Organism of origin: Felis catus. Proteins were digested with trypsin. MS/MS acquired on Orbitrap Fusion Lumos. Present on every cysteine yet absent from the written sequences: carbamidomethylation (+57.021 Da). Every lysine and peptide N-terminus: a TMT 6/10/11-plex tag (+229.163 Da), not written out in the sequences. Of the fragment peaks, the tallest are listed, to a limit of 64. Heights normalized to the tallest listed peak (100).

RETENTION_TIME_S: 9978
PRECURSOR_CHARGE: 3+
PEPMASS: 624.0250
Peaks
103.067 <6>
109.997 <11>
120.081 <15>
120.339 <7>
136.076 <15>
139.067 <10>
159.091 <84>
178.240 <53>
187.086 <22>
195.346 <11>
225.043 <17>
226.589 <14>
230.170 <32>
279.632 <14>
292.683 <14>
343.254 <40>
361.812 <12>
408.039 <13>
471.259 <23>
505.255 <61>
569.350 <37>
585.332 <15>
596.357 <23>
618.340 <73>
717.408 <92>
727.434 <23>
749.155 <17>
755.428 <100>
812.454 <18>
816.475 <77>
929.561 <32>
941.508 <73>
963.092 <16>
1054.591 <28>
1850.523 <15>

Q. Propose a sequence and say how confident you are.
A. LPEWWLVVIGCIR (confidence 0.99)

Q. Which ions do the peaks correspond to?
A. 159.091 (W immonium), 230.170 (intact tag), 343.254 (b1), 505.255 (y4), 569.350 (b3), 618.340 (y5), 717.408 (y6), 727.434 (a4), 755.428 (b4), 816.475 (y7), 929.561 (y8), 941.508 (b5), 1054.591 (b6)

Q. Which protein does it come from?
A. medium-chain acyl-CoA ligase (ACSM1, A0ABI7Z394), residues 121 to 133.

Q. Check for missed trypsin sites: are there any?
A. No site was missed.